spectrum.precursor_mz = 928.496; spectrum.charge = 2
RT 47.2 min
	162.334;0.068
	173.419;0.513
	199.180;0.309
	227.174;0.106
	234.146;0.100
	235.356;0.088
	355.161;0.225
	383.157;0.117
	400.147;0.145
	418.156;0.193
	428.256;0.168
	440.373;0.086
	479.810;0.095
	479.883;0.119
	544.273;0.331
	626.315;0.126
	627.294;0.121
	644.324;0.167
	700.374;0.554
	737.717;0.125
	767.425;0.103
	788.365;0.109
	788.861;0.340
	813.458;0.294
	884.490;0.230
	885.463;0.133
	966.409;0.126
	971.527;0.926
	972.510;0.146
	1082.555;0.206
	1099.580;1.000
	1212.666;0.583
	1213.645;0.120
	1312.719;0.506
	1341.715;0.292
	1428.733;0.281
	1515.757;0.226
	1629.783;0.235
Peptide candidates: {"IINSSEIQSAIRPAGQAT": "99%"}
Modified residues: none; Calculated mass: 1854.9799 Da; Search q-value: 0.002; Neutral mass: 1854.977 Da; Order not fixed by the main ion series: P13-T18
Fragment ions:
| m/z | ion |
|---|---|
| 1099.580 | y11 |
| 971.527 | y10 |
| 1212.666 | y12 |
| 700.374 | y7 |
| 1312.719 | b12 |
| 544.273 | y6 |
| 199.180 | a2 |
| 813.458 | y8 |
| 1341.715 | y13 |
| 1428.733 | y14 |
| 884.490 | y9 |
| 1515.757 | y15 |
| 1082.555 | y11-17 |
| 418.156 | internal NSSE |
| 428.256 | b4 |
| 644.324 | b6 |
| 972.510 | b9 |
| 885.463 | b8 |
| 626.315 | b6-18 |
| 627.294 | b6-17 |
| 227.174 | b2 |

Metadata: The sample material stems from Saccharomyces cerevisiae. The peptides come from proteins digested with trypsin. Instrument for these spectra: Orbitrap Fusion.